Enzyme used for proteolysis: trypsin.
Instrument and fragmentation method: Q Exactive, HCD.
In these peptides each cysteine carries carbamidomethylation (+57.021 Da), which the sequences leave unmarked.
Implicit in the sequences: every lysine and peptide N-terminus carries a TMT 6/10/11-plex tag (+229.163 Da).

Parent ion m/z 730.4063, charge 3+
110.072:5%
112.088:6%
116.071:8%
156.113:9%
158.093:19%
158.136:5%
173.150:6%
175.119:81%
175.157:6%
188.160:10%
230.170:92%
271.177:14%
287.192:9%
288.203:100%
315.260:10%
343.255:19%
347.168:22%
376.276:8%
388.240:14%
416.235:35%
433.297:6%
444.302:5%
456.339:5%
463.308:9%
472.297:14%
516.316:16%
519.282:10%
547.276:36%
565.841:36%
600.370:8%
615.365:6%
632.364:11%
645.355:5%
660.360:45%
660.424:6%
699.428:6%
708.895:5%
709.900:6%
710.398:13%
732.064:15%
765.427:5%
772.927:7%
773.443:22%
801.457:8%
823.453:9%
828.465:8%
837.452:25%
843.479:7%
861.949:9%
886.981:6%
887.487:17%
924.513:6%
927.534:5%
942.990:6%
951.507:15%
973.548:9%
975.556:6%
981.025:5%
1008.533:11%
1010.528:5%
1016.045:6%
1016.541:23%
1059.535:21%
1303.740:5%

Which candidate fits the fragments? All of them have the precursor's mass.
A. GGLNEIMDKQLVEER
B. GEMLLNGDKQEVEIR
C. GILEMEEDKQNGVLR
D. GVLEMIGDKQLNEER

B; GEMLLNGDKQEVEIR. b and y ions that find a matching peak: 7 for A, 18 for B, 6 for C and 3 for D.

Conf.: 0.99
Peak identities: 175.12 = y1 | 288.20 = y2 | 516.32 = y4 | 645.36 = y5 | 565.84 = y7++ | 765.43 = y11++ | 287.19 = b1 | 416.24 = b2 | 547.28 = b3 | 660.36 = b4 | 773.44 = b5 | 887.49 = b6 | 1059.54 = b8 | 708.90 = b9++ | 772.93 = b10++ | 837.45 = b11++ | 886.98 = b12++ | 951.51 = b13++ | 158.09 = y1-NH3 | 271.18 = y2-NH3 | 942.99 = b13-NH3++ | 388.24 = a2 | 519.28 = a3 | 632.36 = a4 | 615.37 = int. KQE | 112.09 = imm. R-NH3 | 230.17 = cleaved tag